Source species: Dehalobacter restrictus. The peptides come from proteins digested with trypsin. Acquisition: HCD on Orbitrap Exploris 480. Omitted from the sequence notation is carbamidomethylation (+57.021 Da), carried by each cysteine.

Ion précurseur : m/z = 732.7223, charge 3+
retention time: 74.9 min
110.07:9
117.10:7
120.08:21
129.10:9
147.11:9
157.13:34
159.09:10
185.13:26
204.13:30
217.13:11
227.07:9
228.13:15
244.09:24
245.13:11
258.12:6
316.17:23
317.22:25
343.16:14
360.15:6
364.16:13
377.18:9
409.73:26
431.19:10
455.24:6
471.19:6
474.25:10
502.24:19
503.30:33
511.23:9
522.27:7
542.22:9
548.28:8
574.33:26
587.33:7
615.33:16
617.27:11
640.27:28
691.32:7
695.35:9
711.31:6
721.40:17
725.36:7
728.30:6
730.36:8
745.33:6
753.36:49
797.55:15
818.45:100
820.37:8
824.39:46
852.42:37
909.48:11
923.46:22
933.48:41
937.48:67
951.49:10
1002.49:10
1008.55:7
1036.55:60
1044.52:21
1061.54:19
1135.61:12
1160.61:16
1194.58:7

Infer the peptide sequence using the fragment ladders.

The 3+ precursor ion, m/z 732.7223, has neutral mass 2195.145 Da.

y series read C-terminus first; origin at water plus a proton (19.018):
y1 147.11: +128.09 = K
y2 204.13: +57.02 = G
y3 317.22: +113.09 = L/I
y4 503.30: +186.08 = W
y5 574.33: +71.03 = A
y6 721.40: +147.07 = F
y7 818.45: +97.05 = P
y8 933.48: +115.03 = D
y9 1061.54: +128.06 = Q
y10 1160.61: +99.07 = V
Going from the last y ion to the whole peptide (MH+): 1035.54 = an unresolved gap

Here is the b series, read from the N-terminus and starting from a proton (1.007):
b2 185.13: +184.12 = a mass that would fit A + L/I
b(n) 548.28: +363.15 = an unresolved gap
b(n) 695.35: +147.07 = F
b(n) 824.39: +129.04 = E
b(n) 937.48: +113.09 = L/I
b(n) 1036.55: +99.07 = V
b(n) 1135.61: +99.06 = V

These singly charged ions give only part of the sequence: <gap 184.12><gap 363.15>FELVVQDPFAWLGK. Read L as L or I.

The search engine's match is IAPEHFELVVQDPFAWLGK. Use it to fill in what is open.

Gap 184.12 -> IA (184.121)
Gap 363.15 -> PEH (363.154)
Calculated mass 2195.142 Da; observed 2195.145 Da.

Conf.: very strong
Fragment matches: 147.11 y1, 204.13 y2, 317.22 y3, 503.30 y4, 574.33 y5, 721.40 y6, 818.45 y7, 409.73 y7²⁺, 933.48 y8, 1061.54 y9, 1160.61 y10, 185.13 b2, 548.28 b5, 695.35 b6, 824.39 b7, 937.48 b8, 1036.55 b9, 1135.61 b10, 129.10 y1-H2O, 1044.52 y9-NH3, 522.27 y9-H2O²⁺, 157.13 a2, 909.48 a8, 1008.55 a9, 217.13 int PF-CO, 228.13 int VQ, 244.09 int QD, 245.13 int PF, 258.12 int AW, 316.17 int PFA, 343.16 int VQD, 360.15 int DPF, 364.16 int PEH, 431.19 int DPFA, 502.24 int PFAW, 511.23 int PEHF, 615.33 int PFAWL, 640.27 int PEHFE, 753.36 int PEHFEL, 110.07 immonium H, 120.08 immonium F, 159.09 immonium W